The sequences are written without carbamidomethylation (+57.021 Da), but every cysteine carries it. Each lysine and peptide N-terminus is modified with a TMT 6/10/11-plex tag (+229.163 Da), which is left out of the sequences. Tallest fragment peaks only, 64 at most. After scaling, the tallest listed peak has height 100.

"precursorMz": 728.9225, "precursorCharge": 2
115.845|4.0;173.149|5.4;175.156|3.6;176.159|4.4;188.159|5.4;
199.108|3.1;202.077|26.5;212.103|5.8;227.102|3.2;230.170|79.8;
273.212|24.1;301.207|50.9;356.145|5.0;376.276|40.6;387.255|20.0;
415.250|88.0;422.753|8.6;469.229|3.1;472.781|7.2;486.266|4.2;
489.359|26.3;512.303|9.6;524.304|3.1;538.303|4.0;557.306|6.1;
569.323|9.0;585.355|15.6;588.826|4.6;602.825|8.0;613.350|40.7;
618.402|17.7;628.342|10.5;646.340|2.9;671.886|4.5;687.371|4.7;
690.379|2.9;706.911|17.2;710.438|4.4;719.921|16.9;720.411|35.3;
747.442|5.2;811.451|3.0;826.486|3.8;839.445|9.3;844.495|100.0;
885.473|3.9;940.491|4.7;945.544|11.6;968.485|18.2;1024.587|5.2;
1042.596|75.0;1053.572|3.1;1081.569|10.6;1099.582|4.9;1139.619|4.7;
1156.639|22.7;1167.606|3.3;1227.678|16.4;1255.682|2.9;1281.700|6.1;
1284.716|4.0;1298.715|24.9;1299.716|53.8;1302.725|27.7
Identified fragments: y1 at 376.276 | y2 at 489.359 | y3 at 618.402 | y4 at 747.442 | y5 at 844.495 | y5++ at 422.753 | y6 at 945.544 | y7 at 1042.596 | y8 at 1156.639 | b1 at 301.207 | b2 at 415.250 | b3 at 512.303 | b4 at 613.350 | b6 at 839.445 | b7 at 968.485 | b8 at 1081.569 | y5-H2O at 826.486 | y7-H2O at 1024.587 | y8-NH3 at 1139.619 | a1 at 273.212 | a2 at 387.255 | a4 at 585.355 | a6 at 811.451 | a7 at 940.491 | a8 at 1053.572 | precursor-H2O++ at 719.921 | precursor-NH3++ at 720.411 | int. PT at 199.108 | int. NP at 212.103 | int. PE at 227.102 | int. PEE at 356.145 | int. PEEL at 469.229 | intact tag at 230.170
Leading candidate: ANPTPEELK
Certainty: near certain
Could also be: none
Modifications: only the fixed ones
Theoretical neutral mass: 1455.8339 Da
Mass error: -2.4 ppm
Matched intensity: 73%
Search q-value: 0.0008
Source protein: Peptidase M61 (EU348_15740, A0A411DQB2)
Location: 600-608
Stretches of unproven order: none

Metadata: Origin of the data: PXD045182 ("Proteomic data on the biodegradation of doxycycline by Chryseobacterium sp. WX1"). Species of origin: Chryseobacterium sp. P567. Conditions of this sample: strain: WX1; material: cells; time: 24 h; medium: doxycycline degradation medium. Protein cleavage by trypsin. Fragmentation was carried out by HCD, with Orbitrap Exploris 480 as the instrument.